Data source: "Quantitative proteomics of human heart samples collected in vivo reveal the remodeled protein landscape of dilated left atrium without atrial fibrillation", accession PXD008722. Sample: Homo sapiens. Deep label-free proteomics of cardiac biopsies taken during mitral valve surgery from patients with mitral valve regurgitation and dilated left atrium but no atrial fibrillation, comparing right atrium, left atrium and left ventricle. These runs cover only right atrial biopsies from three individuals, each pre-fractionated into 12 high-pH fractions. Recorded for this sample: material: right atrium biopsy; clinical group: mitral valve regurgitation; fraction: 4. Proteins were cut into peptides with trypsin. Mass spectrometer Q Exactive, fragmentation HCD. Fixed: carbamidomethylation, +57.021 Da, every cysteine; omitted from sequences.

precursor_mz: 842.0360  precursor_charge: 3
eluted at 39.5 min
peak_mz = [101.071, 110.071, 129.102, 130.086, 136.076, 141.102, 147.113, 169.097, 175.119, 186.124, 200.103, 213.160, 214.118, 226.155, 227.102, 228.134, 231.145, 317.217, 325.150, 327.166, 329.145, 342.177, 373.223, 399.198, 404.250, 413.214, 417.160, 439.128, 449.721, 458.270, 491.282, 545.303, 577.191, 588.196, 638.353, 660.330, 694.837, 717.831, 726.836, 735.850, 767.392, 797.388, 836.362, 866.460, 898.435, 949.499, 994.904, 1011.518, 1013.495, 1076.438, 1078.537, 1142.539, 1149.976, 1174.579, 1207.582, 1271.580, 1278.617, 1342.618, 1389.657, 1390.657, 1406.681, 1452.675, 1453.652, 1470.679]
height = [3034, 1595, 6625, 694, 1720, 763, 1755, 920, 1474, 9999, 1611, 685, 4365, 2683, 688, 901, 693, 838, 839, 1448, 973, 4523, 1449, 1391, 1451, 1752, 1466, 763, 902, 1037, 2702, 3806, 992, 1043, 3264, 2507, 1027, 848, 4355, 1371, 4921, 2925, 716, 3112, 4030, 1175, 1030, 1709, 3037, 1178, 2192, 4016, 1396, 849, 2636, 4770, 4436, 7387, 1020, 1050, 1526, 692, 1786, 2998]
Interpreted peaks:
y1 +R 175.119
y4 +PSV 458.270
y5 +S 545.303
y6 +D 660.330
y7 +H 797.388
y7²⁺ 399.198
y8 +T 898.435
y8²⁺ 449.721
y9 +L 1011.518
y10 +Y 1174.579
y12 +DT 1390.657
y16²⁺ 994.904
y17²⁺ +Y 1076.438
y18²⁺ +F 1149.976
b2 +PK 226.155
b3 +F 373.223
precursor-NH3³⁺ 836.362
internal-YCD 439.128
immonium H 110.071
immonium Y 136.076
Possible sequences: {"PKFYCDYCDTYLTHDSPSVR": "high, 99%"}
Modifications: only the fixed ones; Formula: C111H158N28O36S2; Mass error: +1.1 ppm; Share of listed intensity explained: 24%; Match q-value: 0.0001; Source protein: U1 small nuclear ribonucleoprotein C (SNRPC, P09234); Position in protein: 2-21; Order taken from the database: P1-K2, C5-C8, D9-T10, P17-V19
Likely co-fragmented peptide: NVQAEEM[Oxidation]VEFSSGLK [z=2] - y1 147.113, b2 214.118, y3 317.217, b3 342.177, y4 404.250, b4 413.214, y5 491.282, y6 638.353, y7 767.392, y8 866.460, y9 1013.495, y10 1142.539, y11 1271.580, y12 1342.618, y13 1470.679